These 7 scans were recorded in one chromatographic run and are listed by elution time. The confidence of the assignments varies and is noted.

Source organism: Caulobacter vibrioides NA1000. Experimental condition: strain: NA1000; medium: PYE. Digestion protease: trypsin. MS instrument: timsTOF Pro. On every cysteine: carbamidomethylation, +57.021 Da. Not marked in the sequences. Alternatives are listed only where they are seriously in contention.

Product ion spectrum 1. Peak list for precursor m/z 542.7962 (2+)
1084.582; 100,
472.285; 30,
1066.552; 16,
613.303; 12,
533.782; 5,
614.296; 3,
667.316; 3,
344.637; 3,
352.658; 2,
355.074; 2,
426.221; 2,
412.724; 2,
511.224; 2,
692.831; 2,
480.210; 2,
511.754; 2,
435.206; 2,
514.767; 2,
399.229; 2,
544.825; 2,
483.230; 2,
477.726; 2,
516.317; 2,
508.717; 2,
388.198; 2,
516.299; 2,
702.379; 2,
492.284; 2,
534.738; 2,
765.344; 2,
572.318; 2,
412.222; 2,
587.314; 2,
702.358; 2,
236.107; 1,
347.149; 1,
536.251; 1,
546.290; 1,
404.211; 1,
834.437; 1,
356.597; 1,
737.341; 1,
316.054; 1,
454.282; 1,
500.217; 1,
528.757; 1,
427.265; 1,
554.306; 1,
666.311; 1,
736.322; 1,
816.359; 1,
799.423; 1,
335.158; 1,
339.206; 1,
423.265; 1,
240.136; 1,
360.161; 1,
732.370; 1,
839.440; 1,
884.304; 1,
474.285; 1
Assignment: QAAARDPSLR
Match confidence: tentative, 60%
Peaks accounted for:
1084.582; 100 "parent",
472.285; 30 "y_4",
1066.552; 16 "?",
613.303; 12 "b_6",
533.782; 5 "parent-H2O 2+",
614.296; 3 "?",
667.316; 3 "?",
344.637; 3 "?",
352.658; 2 "?",
355.074; 2 "?",
426.221; 2 "?",
412.724; 2 "?",
511.224; 2 "?",
692.831; 2 "?",
480.210; 2 "?",
511.754; 2 "?",
435.206; 2 "?",
514.767; 2 "?",
399.229; 2 "?",
544.825; 2 "?",
483.230; 2 "?",
477.726; 2 "?",
516.317; 2 "?",
508.717; 2 "?",
388.198; 2 "?",
516.299; 2 "?",
702.379; 2 "?",
492.284; 2 "?",
534.738; 2 "?",
765.344; 2 "?",
572.318; 2 "?",
412.222; 2 "?",
587.314; 2 "y_5",
702.358; 2 "?",
236.107; 1 "?",
347.149; 1 "?",
536.251; 1 "?",
546.290; 1 "?",
404.211; 1 "?",
834.437; 1 "?",
356.597; 1 "?",
737.341; 1 "?",
316.054; 1 "?",
454.282; 1 "y_4-H2O",
500.217; 1 "?",
528.757; 1 "?",
427.265; 1 "?",
554.306; 1 "?",
666.311; 1 "?",
736.322; 1 "?",
816.359; 1 "?",
799.423; 1 "?",
335.158; 1 "?",
339.206; 1 "?",
423.265; 1 "?",
240.136; 1 "?",
360.161; 1 "?",
732.370; 1 "?",
839.440; 1 "?",
884.304; 1 "?",
474.285; 1 "?"

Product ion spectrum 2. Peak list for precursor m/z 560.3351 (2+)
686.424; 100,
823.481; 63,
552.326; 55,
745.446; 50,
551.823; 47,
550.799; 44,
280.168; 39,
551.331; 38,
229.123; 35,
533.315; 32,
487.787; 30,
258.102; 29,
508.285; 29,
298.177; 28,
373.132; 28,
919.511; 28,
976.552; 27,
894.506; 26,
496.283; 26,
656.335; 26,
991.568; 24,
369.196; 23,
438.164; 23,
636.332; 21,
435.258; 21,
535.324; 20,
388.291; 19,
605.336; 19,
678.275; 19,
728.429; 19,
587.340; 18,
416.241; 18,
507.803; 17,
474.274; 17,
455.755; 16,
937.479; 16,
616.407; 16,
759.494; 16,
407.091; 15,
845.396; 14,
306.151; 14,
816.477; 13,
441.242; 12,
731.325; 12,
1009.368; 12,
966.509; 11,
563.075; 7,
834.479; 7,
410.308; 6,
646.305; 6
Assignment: KPAHVLIEGR
Match confidence: firm, 99%
Error: -0.3 ppm; Organism: Caulobacter vibrioides
Peaks accounted for:
686.424; 100 "y_6",
823.481; 63 "y_7",
552.326; 55 "parent-NH3 2+ isotope",
745.446; 50 "?",
551.823; 47 "parent-NH3 2+",
550.799; 44 "?",
280.168; 39 "b_3-NH3",
551.331; 38 "parent-H2O 2+",
229.123; 35 "?",
533.315; 32 "b_5",
487.787; 30 "?",
258.102; 29 "?",
508.285; 29 "?",
298.177; 28 "?",
373.132; 28 "?",
919.511; 28 "?",
976.552; 27 "?",
894.506; 26 "y_8",
496.283; 26 "y_9 2+",
656.335; 26 "?",
991.568; 24 "y_9",
369.196; 23 "?",
438.164; 23 "?",
636.332; 21 "?",
435.258; 21 "?",
535.324; 20 "?",
388.291; 19 "?",
605.336; 19 "?",
678.275; 19 "?",
728.429; 19 "?",
587.340; 18 "y_5",
416.241; 18 "b_4-H2O",
507.803; 17 "?",
474.274; 17 "y_4",
455.755; 16 "?",
937.479; 16 "?",
616.407; 16 "?",
759.494; 16 "b_7",
407.091; 15 "?",
845.396; 14 "?",
306.151; 14 "?",
816.477; 13 "?",
441.242; 12 "?",
731.325; 12 "?",
1009.368; 12 "?",
966.509; 11 "?",
563.075; 7 "?",
834.479; 7 "?",
410.308; 6 "?",
646.305; 6 "?"

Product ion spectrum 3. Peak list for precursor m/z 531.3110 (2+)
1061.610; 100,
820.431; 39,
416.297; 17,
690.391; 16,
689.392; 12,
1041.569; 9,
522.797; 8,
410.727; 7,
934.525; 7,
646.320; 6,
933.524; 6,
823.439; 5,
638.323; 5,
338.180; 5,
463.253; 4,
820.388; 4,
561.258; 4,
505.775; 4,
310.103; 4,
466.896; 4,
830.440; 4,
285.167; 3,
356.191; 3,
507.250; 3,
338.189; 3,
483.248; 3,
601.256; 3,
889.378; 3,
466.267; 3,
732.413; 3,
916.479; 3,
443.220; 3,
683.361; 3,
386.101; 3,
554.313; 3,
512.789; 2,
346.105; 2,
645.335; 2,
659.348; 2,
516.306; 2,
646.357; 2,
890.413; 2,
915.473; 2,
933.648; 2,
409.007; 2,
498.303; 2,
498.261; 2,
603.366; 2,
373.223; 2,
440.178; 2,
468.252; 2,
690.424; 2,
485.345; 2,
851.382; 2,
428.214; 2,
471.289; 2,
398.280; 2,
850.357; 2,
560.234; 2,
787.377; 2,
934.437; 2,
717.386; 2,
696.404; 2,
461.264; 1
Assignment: KLMSADKLR
Match confidence: good, 95%
Error: +1.1 ppm; Organism: Caulobacter vibrioides
Peaks accounted for:
1061.610; 100 "parent",
820.431; 39 "y_7",
416.297; 17 "y_3",
690.391; 16 "?",
689.392; 12 "y_6",
1041.569; 9 "?",
522.797; 8 "parent-NH3 2+",
410.727; 7 "y_7 2+",
934.525; 7 "y_8 isotope",
646.320; 6 "b_6",
933.524; 6 "y_8",
823.439; 5 "?",
638.323; 5 "?",
338.180; 5 "?",
463.253; 4 "?",
820.388; 4 "?",
561.258; 4 "?",
505.775; 4 "?",
310.103; 4 "?",
466.896; 4 "?",
830.440; 4 "?",
285.167; 3 "?",
356.191; 3 "?",
507.250; 3 "?",
338.189; 3 "?",
483.248; 3 "?",
601.256; 3 "?",
889.378; 3 "?",
466.267; 3 "?",
732.413; 3 "?",
916.479; 3 "y_8-NH3",
443.220; 3 "?",
683.361; 3 "?",
386.101; 3 "?",
554.313; 3 "?",
512.789; 2 "?",
346.105; 2 "?",
645.335; 2 "?",
659.348; 2 "?",
516.306; 2 "?",
646.357; 2 "?",
890.413; 2 "?",
915.473; 2 "?",
933.648; 2 "?",
409.007; 2 "?",
498.303; 2 "?",
498.261; 2 "?",
603.366; 2 "?",
373.223; 2 "b_3",
440.178; 2 "?",
468.252; 2 "?",
690.424; 2 "?",
485.345; 2 "?",
851.382; 2 "?",
428.214; 2 "?",
471.289; 2 "?",
398.280; 2 "?",
850.357; 2 "?",
560.234; 2 "?",
787.377; 2 "?",
934.437; 2 "?",
717.386; 2 "?",
696.404; 2 "?",
461.264; 1 "?"

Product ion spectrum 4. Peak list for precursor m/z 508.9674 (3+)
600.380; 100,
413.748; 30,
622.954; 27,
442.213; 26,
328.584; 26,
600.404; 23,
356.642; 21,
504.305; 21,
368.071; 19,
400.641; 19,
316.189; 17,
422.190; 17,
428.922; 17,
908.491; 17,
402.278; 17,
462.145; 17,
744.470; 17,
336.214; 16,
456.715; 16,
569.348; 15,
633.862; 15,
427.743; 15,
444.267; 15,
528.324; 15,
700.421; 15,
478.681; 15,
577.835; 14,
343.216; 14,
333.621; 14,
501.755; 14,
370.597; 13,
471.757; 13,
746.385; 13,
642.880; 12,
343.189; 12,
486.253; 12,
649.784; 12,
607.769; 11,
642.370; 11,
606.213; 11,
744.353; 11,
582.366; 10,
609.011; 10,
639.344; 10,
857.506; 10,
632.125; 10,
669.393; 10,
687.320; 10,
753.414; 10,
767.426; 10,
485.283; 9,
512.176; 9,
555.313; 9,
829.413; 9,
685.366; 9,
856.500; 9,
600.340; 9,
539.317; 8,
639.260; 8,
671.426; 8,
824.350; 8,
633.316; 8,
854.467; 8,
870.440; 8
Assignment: AGIEVAKNAAPTVKR
Match confidence: good, 90%
Error: +1.3 ppm; Organism: Caulobacter vibrioides
Peaks accounted for:
600.380; 100 "y_5",
413.748; 30 "?",
622.954; 27 "?",
442.213; 26 "?",
328.584; 26 "?",
600.404; 23 "?",
356.642; 21 "?",
504.305; 21 "?",
368.071; 19 "?",
400.641; 19 "?",
316.189; 17 "?",
422.190; 17 "?",
428.922; 17 "?",
908.491; 17 "b_10-NH3",
402.278; 17 "y_3",
462.145; 17 "?",
744.470; 17 "?",
336.214; 16 "y_6 2+",
456.715; 16 "?",
569.348; 15 "y_11-NH3 2+",
633.862; 15 "y_12-NH3 2+",
427.743; 15 "b_9 2+",
444.267; 15 "?",
528.324; 15 "y_10 2+",
700.421; 15 "?",
478.681; 15 "?",
577.835; 14 "?",
343.216; 14 "?",
333.621; 14 "?",
501.755; 14 "?",
370.597; 13 "?",
471.757; 13 "?",
746.385; 13 "?",
642.880; 12 "?",
343.189; 12 "?",
486.253; 12 "?",
649.784; 12 "?",
607.769; 11 "?",
642.370; 11 "y_12 2+",
606.213; 11 "?",
744.353; 11 "?",
582.366; 10 "y_5-H2O",
609.011; 10 "?",
639.344; 10 "?",
857.506; 10 "?",
632.125; 10 "?",
669.393; 10 "b_7",
687.320; 10 "?",
753.414; 10 "?",
767.426; 10 "?",
485.283; 9 "?",
512.176; 9 "?",
555.313; 9 "?",
829.413; 9 "?",
685.366; 9 "?",
856.500; 9 "y_8",
600.340; 9 "?",
539.317; 8 "?",
639.260; 8 "?",
671.426; 8 "y_6",
824.350; 8 "?",
633.316; 8 "?",
854.467; 8 "b_9",
870.440; 8 "?"

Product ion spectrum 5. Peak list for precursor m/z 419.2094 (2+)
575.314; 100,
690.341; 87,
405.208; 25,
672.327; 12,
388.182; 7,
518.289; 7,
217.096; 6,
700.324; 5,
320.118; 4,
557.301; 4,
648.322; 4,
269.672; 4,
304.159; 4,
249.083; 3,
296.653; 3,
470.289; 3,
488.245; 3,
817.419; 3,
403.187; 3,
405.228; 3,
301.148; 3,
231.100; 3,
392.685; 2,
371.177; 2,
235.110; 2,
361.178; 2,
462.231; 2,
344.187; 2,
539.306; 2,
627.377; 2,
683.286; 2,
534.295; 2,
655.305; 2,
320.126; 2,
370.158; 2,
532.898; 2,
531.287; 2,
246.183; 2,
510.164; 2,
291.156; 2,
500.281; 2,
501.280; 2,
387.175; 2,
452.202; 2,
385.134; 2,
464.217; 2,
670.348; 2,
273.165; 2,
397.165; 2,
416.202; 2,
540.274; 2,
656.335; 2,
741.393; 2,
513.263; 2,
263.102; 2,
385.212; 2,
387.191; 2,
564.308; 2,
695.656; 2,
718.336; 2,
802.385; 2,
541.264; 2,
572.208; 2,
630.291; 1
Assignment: FDGLTER
Match confidence: firm, 99%
Error: +1.7 ppm; Organism: Caulobacter vibrioides
Peaks accounted for:
575.314; 100 "y_5",
690.341; 87 "y_6",
405.208; 25 "y_3",
672.327; 12 "y_6-H2O",
388.182; 7 "y_3-NH3",
518.289; 7 "y_4",
217.096; 6 "?",
700.324; 5 "?",
320.118; 4 "?",
557.301; 4 "y_5-H2O",
648.322; 4 "?",
269.672; 4 "?",
304.159; 4 "y_2",
249.083; 3 "?",
296.653; 3 "?",
470.289; 3 "?",
488.245; 3 "?",
817.419; 3 "?",
403.187; 3 "?",
405.228; 3 "?",
301.148; 3 "?",
231.100; 3 "int. TE",
392.685; 2 "?",
371.177; 2 "?",
235.110; 2 "a_2",
361.178; 2 "?",
462.231; 2 "?",
344.187; 2 "?",
539.306; 2 "?",
627.377; 2 "?",
683.286; 2 "?",
534.295; 2 "?",
655.305; 2 "?",
320.126; 2 "b_3",
370.158; 2 "?",
532.898; 2 "?",
531.287; 2 "?",
246.183; 2 "?",
510.164; 2 "?",
291.156; 2 "?",
500.281; 2 "y_4-H2O",
501.280; 2 "?",
387.175; 2 "?",
452.202; 2 "?",
385.134; 2 "?",
464.217; 2 "?",
670.348; 2 "?",
273.165; 2 "?",
397.165; 2 "?",
416.202; 2 "?",
540.274; 2 "?",
656.335; 2 "?",
741.393; 2 "?",
513.263; 2 "?",
263.102; 2 "b_2",
385.212; 2 "?",
387.191; 2 "?",
564.308; 2 "?",
695.656; 2 "?",
718.336; 2 "?",
802.385; 2 "?",
541.264; 2 "?",
572.208; 2 "?",
630.291; 1 "?"

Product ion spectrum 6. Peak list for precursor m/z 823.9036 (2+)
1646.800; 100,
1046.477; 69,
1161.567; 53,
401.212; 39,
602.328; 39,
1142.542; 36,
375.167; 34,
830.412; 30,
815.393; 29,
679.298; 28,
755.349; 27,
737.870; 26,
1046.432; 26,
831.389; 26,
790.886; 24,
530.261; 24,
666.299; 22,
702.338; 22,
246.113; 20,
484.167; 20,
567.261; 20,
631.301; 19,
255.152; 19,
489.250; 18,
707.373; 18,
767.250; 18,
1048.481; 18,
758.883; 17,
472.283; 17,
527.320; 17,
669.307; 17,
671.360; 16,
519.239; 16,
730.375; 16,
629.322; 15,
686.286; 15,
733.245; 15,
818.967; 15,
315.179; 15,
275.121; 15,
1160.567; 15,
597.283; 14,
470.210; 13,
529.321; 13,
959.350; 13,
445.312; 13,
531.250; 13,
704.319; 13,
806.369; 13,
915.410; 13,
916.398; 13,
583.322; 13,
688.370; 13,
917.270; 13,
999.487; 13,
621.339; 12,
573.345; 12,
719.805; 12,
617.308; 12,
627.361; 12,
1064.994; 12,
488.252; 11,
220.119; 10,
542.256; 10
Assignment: LTSWLSEQATEPER
Match confidence: firm, 99%
Error: -1.3 ppm; Organism: Caulobacter vibrioides
Peaks accounted for:
1646.800; 100 "parent",
1046.477; 69 "y_9",
1161.567; 53 "?",
401.212; 39 "y_3",
602.328; 39 "?",
1142.542; 36 "y_10-NH3",
375.167; 34 "int. TSW",
830.412; 30 "y_7",
815.393; 29 "parent-NH3 2+",
679.298; 28 "?",
755.349; 27 "?",
737.870; 26 "?",
1046.432; 26 "?",
831.389; 26 "?",
790.886; 24 "?",
530.261; 24 "y_4",
666.299; 22 "?",
702.338; 22 "y_6",
246.113; 20 "?",
484.167; 20 "?",
567.261; 20 "?",
631.301; 19 "y_5",
255.152; 19 "?",
489.250; 18 "?",
707.373; 18 "?",
767.250; 18 "?",
1048.481; 18 "?",
758.883; 17 "?",
472.283; 17 "?",
527.320; 17 "?",
669.307; 17 "?",
671.360; 16 "?",
519.239; 16 "?",
730.375; 16 "?",
629.322; 15 "?",
686.286; 15 "?",
733.245; 15 "?",
818.967; 15 "?",
315.179; 15 "?",
275.121; 15 "?",
1160.567; 15 "?",
597.283; 14 "?",
470.210; 13 "?",
529.321; 13 "?",
959.350; 13 "?",
445.312; 13 "?",
531.250; 13 "?",
704.319; 13 "?",
806.369; 13 "?",
915.410; 13 "?",
916.398; 13 "?",
583.322; 13 "b_5-H2O",
688.370; 13 "b_6",
917.270; 13 "?",
999.487; 13 "b_9-NH3",
621.339; 12 "?",
573.345; 12 "?",
719.805; 12 "?",
617.308; 12 "?",
627.361; 12 "?",
1064.994; 12 "?",
488.252; 11 "b_4",
220.119; 10 "?",
542.256; 10 "?"

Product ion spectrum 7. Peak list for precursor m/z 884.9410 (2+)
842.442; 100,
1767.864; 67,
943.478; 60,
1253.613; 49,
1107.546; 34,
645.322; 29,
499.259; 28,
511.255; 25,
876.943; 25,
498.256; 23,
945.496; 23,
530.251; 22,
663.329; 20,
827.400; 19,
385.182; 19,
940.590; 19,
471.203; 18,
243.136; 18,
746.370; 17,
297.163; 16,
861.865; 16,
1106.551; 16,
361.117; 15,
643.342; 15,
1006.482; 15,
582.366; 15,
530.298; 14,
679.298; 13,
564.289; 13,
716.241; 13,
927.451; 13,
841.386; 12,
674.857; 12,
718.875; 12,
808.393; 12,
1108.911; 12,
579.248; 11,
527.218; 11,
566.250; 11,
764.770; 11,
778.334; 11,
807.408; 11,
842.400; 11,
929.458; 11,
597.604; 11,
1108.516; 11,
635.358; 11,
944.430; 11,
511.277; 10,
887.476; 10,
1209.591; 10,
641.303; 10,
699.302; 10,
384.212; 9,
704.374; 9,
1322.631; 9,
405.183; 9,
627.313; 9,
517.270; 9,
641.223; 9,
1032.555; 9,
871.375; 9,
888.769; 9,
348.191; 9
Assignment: DSISLFYTPAQAQEAK
Match confidence: good, 90%
Error: -0.3 ppm; Organism: Caulobacter vibrioides
Peaks accounted for:
842.442; 100 "y_8",
1767.864; 67 "?",
943.478; 60 "y_9",
1253.613; 49 "y_11",
1107.546; 34 "?",
645.322; 29 "b_6-H2O",
499.259; 28 "?",
511.255; 25 "int. SLFY",
876.943; 25 "?",
498.256; 23 "b_5-H2O",
945.496; 23 "?",
530.251; 22 "?",
663.329; 20 "b_6",
827.400; 19 "?",
385.182; 19 "?",
940.590; 19 "?",
471.203; 18 "?",
243.136; 18 "?",
746.370; 17 "?",
297.163; 16 "?",
861.865; 16 "?",
1106.551; 16 "y_10",
361.117; 15 "?",
643.342; 15 "?",
1006.482; 15 "b_9-H2O",
582.366; 15 "?",
530.298; 14 "?",
679.298; 13 "?",
564.289; 13 "?",
716.241; 13 "?",
927.451; 13 "b_8",
841.386; 12 "?",
674.857; 12 "y_12-H2O 2+",
718.875; 12 "?",
808.393; 12 "b_7-H2O",
1108.911; 12 "?",
579.248; 11 "?",
527.218; 11 "?",
566.250; 11 "?",
764.770; 11 "?",
778.334; 11 "?",
807.408; 11 "?",
842.400; 11 "?",
929.458; 11 "?",
597.604; 11 "?",
1108.516; 11 "?",
635.358; 11 "?",
944.430; 11 "?",
511.277; 10 "?",
887.476; 10 "?",
1209.591; 10 "?",
641.303; 10 "?",
699.302; 10 "?",
384.212; 9 "?",
704.374; 9 "?",
1322.631; 9 "?",
405.183; 9 "?",
627.313; 9 "y_11 2+",
517.270; 9 "?",
641.223; 9 "?",
1032.555; 9 "?",
871.375; 9 "?",
888.769; 9 "?",
348.191; 9 "int. SLF"